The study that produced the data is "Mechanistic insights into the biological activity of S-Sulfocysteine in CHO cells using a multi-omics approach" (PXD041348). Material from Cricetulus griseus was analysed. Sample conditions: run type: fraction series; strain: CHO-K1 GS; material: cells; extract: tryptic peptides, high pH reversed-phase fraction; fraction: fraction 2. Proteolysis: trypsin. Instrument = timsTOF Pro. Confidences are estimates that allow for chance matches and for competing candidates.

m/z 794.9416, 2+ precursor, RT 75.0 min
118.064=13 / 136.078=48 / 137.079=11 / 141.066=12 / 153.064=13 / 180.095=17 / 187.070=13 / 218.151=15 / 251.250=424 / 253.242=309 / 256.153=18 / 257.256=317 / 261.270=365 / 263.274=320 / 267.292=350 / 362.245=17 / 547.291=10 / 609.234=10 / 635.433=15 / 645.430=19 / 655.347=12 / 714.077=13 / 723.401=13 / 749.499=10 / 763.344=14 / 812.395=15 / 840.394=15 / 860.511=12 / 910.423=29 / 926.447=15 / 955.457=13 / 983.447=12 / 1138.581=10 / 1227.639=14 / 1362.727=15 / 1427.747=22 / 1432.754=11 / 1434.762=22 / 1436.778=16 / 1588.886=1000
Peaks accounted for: {"y3+ +LAK(tmtpro)": 635.433, "y8+": 1227.639, "b5+": 840.394, "y5-H2O+": 860.511}
Hits:
1) (tmtpro)-GYEGENLAK(tmtpro), 90%
Chemical formula: C58[13C]14H115N13[15N]4O22
Calculated mass: 1587.8754 Da
Precursor error: -4.2 ppm
Bond coverage: 3 of 8
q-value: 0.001
Stretches of unproven order: Y2-E5, L7-K9